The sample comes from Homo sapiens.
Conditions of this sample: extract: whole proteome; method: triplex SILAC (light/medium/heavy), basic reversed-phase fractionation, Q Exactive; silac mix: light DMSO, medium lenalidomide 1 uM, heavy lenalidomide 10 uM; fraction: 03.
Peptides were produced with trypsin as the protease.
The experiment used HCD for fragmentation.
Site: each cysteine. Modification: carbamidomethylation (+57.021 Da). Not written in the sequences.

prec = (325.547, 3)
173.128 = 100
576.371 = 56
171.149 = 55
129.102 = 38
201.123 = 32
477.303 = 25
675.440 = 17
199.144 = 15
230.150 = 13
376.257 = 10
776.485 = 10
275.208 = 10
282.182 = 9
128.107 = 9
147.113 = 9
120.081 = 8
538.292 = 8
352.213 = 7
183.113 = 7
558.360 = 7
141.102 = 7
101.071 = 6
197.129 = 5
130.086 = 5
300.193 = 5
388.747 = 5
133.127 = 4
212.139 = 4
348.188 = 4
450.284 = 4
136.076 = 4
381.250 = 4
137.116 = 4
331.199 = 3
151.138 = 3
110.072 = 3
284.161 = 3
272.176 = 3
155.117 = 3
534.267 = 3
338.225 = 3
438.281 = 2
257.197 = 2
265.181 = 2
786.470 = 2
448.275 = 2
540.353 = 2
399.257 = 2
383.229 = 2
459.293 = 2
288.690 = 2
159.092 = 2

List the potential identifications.
VVTVVTTKK
Confidence in the match: high

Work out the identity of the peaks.
| m/z | ion |
|---|---|
| 147.113 | y1 |
| 275.208 | y2 |
| 376.257 | y3 |
| 477.303 | y4 |
| 576.371 | y5 |
| 288.690 | y5(2+) |
| 675.440 | y6 |
| 338.225 | y6(2+) |
| 776.485 | y7 |
| 388.747 | y7(2+) |
| 438.281 | y8(2+) |
| 199.144 | b2 |
| 300.193 | b3 |
| 399.257 | b4 |
| 129.102 | y1-18 |
| 130.086 | y1-17 |
| 257.197 | y2-18 |
| 459.293 | y4-18 |
| 230.150 | y4-18(2+) |
| 558.360 | y5-18 |
| 282.182 | b3-18 |
| 381.250 | b4-18 |
| 171.149 | a2 |
| 173.128 | internal-VT-28 |
| 183.113 | internal-VT-18 |
| 201.123 | internal-VT |
| 331.199 | internal-TTK |

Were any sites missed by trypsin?
1, after K8.

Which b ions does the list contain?
b2, b3 and b4.

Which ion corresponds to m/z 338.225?
The ion observed at m/z 338.225 is y6(2+). It represents the last 6 residues (VVTTKK), charge 2+.

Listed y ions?
y1, y2, y3, y4, y5, y6, y7 and y8.